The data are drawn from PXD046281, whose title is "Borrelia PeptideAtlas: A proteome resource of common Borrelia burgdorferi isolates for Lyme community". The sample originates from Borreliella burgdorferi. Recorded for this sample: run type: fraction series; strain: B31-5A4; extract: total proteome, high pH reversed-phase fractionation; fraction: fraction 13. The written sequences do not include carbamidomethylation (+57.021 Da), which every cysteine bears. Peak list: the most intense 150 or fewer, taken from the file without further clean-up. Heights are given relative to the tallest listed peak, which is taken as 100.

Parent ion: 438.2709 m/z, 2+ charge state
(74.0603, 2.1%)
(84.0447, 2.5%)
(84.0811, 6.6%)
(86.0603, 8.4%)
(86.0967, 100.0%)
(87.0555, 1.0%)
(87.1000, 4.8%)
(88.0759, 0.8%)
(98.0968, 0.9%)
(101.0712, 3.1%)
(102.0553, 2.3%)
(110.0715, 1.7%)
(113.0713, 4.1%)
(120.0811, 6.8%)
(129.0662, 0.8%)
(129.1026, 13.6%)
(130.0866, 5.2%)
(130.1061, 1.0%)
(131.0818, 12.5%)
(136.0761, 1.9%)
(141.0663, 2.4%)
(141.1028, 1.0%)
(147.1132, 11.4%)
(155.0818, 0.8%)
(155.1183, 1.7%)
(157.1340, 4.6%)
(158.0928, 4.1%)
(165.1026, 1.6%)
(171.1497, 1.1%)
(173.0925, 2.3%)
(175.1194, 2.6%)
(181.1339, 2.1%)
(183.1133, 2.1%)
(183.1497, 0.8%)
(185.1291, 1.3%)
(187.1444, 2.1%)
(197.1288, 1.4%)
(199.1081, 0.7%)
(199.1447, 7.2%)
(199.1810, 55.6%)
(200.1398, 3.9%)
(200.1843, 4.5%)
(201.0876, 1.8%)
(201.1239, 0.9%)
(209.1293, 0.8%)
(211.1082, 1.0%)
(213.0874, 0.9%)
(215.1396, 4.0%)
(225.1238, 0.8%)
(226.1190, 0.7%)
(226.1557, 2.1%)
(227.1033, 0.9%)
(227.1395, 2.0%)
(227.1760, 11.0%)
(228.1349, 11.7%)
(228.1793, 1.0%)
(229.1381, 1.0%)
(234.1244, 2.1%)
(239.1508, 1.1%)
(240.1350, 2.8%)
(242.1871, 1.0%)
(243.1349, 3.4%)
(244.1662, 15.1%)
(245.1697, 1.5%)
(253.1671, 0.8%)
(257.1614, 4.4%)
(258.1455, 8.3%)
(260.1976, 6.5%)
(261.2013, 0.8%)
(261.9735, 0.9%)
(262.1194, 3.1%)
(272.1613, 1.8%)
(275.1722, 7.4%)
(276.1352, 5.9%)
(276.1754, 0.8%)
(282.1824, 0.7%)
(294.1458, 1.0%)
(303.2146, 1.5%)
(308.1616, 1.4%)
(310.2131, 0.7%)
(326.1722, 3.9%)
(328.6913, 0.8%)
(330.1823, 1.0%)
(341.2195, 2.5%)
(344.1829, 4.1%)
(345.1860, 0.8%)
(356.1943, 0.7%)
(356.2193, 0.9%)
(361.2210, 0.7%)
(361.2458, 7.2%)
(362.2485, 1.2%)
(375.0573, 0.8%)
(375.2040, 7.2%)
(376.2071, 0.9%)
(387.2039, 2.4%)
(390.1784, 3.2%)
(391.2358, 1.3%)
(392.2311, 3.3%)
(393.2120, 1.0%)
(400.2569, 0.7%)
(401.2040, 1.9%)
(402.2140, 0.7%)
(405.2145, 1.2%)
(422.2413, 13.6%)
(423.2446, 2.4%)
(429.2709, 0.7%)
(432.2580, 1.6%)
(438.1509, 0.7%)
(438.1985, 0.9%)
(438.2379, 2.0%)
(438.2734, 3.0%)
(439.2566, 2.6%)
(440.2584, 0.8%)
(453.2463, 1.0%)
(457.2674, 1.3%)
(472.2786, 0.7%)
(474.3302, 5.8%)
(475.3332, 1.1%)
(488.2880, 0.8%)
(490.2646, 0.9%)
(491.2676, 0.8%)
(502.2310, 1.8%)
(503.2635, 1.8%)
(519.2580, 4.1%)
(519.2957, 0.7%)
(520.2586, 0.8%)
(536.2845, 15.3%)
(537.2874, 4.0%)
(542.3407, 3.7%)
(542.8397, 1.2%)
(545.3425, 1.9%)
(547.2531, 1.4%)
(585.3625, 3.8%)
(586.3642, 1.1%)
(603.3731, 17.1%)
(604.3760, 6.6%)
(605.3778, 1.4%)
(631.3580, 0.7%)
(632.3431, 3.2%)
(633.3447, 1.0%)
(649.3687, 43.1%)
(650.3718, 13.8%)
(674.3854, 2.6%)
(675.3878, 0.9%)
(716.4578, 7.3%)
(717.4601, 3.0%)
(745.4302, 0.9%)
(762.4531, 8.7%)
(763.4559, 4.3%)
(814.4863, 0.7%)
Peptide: ILLNM[Oxidation]KK (highly likely)
Modified residues: oxidation on M5
Formula: C39H74N10O10S
Theoretical neutral mass: 874.5310 Da
Precursor error: -4.3 ppm
Share of listed intensity explained: 57%
Bond coverage: 5 of 6
Order taken from the database: M5-K6
Interpreted peaks: 84.0811 (Imm-K-NH3); 86.0967 (Imm-L/I); 87.0555 (Imm-N); 87.1000 (Imm-L/I 13C); 129.1026 (y1-H2O); 130.0866 (y1-NH3); 130.1061 (y1-H2O 13C); 147.1132 (y1); 199.1810 (a2); 200.1398 (LN-CO internal); 200.1843 (a2 13C); 227.1760 (b2); 228.1349 (LN internal); 228.1793 (b2 13C); 229.1381 (LN internal 13C); 276.1352 (M[Oxidation]K internal); 341.2195 (LLN internal); 356.2193 (b6-H2O++); 390.1784 (NM[Oxidation]K internal); 405.2145 (y3-NH3); 422.2413 (y3); 423.2446 (y3 13C); 429.2709 (p-H2O++); 438.2734 (p++); 503.2635 (LNM[Oxidation]K internal); 519.2580 (y4-NH3); 520.2586 (y4-NH3 13C); 536.2845 (y4); 537.2874 (y4 13C); 585.3625 (y5-CH4SO); 586.3642 (y5-CH4SO 13C); 632.3431 (y5-NH3); 633.3447 (y5-NH3 13C); 649.3687 (y5); 650.3718 (y5 13C); 745.4302 (y6-NH3); 762.4531 (y6); 763.4559 (y6 13C)